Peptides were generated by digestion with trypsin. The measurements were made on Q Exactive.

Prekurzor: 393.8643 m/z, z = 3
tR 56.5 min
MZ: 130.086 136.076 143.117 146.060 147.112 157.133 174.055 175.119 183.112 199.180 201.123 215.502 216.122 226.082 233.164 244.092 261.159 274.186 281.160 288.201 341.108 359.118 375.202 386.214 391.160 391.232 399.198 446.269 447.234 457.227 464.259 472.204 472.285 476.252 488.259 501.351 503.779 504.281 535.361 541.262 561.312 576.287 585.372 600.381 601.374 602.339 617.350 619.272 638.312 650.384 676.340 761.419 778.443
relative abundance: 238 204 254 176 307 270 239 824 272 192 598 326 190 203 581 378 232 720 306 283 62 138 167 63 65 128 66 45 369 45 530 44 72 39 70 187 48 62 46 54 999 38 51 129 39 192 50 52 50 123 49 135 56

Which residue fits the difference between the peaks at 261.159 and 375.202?
The spacing of 114.043 matches asparagine (N), whose residue mass is 114.043.

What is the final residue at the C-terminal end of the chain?
Arginine [R].

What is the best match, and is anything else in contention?
FLNEDPW[Trp->Kynurenin]VR 90%

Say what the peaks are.
y1 +R at 175.119, y2 +V at 274.186, y3 +W[Trp->Kynurenin] at 464.259, y4 +P at 561.312, y4 2+ at 281.160, y5 +D at 676.340, b2 +FL at 261.159, b3 +N at 375.202, b5 +ED at 619.272, y3-NH3 at 447.234, a2 at 233.164, NE-H2O internal at 226.082, NE internal at 244.092, NED-H2O internal at 341.108, NED internal at 359.118, LNED internal at 472.204

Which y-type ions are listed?
y1, y2, y3, y4 and y5.

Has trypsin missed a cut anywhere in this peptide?
No, none.